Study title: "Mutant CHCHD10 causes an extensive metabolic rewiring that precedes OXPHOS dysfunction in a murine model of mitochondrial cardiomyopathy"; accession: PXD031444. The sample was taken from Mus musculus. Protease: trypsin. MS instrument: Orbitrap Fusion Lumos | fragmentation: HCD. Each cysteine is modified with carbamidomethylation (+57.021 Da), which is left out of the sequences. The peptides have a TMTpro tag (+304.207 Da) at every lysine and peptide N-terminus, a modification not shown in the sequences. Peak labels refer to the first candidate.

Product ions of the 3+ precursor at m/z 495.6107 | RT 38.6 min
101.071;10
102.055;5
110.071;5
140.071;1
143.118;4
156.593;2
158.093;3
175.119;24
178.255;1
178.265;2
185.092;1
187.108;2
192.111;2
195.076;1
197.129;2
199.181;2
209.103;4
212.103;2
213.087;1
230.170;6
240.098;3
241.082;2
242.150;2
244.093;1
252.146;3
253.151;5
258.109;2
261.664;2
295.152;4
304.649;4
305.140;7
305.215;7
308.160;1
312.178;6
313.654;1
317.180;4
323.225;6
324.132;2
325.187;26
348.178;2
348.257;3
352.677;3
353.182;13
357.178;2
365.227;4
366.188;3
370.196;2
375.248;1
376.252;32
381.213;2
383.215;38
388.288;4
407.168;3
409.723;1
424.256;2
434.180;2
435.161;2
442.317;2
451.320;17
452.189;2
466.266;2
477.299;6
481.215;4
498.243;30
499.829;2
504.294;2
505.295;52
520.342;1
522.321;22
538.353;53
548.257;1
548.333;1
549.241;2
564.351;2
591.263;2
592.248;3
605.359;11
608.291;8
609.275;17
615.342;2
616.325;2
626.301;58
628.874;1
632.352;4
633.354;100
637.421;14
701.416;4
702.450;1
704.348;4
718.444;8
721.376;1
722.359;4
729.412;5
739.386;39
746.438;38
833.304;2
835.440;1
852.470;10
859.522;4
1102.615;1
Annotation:
| m/z | ion |
|---|---|
| 175.119 | y1 |
| 312.178 | y2 |
| 156.593 | y2(2+) |
| 383.215 | y3 |
| 192.111 | y3(2+) |
| 498.243 | y4 |
| 626.301 | y5 |
| 313.654 | y5(2+) |
| 739.386 | y6 |
| 370.196 | y6(2+) |
| 852.470 | y7 |
| 376.252 | b1 |
| 505.295 | b2 |
| 633.354 | b3 |
| 746.438 | b4 |
| 859.522 | b5 |
| 1102.615 | b7 |
| 158.093 | y1-NH3 |
| 295.152 | y2-NH3 |
| 366.188 | y3-NH3 |
| 481.215 | y4-NH3 |
| 608.291 | y5-H2O |
| 609.275 | y5-NH3 |
| 304.649 | y5-H2O(2+) |
| 305.140 | y5-NH3(2+) |
| 721.376 | y6-H2O |
| 722.359 | y6-NH3 |
| 835.440 | y7-NH3 |
| 615.342 | b3-H2O |
| 616.325 | b3-NH3 |
| 729.412 | b4-NH3 |
| 348.257 | a1 |
| 477.299 | a2 |
| 605.359 | a3 |
| 718.444 | a4 |
| 209.103 | int AH |
| 240.098 | int EQ-H2O |
| 242.150 | int QL |
| 244.093 | int QD |
| 258.109 | int EQ |
| 324.132 | int DAH |
| 357.178 | int LQD |
| 452.189 | int QDAH |
| 101.071 | Imm-Q |
| 102.055 | Imm-E |
| 110.071 | Imm-H |
| 305.215 | tag ion |
Candidates, best first: {"AEQLLQDAHR": 0.99}
Modifications: only the fixed ones; Elemental formula: C57[13C]7H106N18[15N]2O20; Precursor error: +2.3 ppm; Matched intensity: 69%; Cleavages seen: 9 of 9; Protein: Laminin subunit beta-2 (Lamb2, Q61292); Position in protein: 1584-1593; Measured neutral mass: 1483.810 Da